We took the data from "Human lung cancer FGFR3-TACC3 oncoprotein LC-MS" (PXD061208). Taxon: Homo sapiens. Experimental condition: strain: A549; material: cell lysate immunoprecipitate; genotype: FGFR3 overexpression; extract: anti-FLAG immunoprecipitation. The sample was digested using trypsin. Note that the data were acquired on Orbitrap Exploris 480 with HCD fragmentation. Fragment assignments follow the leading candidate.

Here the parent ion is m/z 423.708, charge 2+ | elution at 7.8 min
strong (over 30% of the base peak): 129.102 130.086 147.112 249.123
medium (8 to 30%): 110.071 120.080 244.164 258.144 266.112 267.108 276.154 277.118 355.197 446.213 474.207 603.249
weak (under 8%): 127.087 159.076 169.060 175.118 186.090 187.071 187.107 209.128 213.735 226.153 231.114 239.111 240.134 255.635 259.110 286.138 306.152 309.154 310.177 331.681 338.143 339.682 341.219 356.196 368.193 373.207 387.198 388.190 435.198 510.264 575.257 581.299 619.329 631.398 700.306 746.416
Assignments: 110.07 imm(H) | 129.10 y1-H2O | 130.09 y1-NH3 | 147.11 y1 | 169.06 b2 | 226.15 y2-H2O | 239.11 int HE-CO | 244.16 y2 | 255.64 y4^2+ | 266.11 b3 | 267.11 int HE | 306.15 int PAH | 338.14 int AHE | 339.68 y6^2+ | 355.20 y3-H2O | 368.19 y7^2+ | 373.21 y3 | 435.20 int PAHE | 446.21 a5 | 474.21 b5 | 510.26 y4 | 575.26 a6 | 581.30 y5 | 603.25 b6 | 700.31 b7
Matches:
  [Glu->pyro-Glu]-EGPAHEPK [90%]
Elemental formula: C37H55N11O12
Theoretical neutral mass: 845.4032 Da
Share of listed intensity explained: 66%
Backbone bonds with an ion: 7 of 7
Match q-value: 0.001
Taxon: Homo sapiens
Order not shown by the fragments: none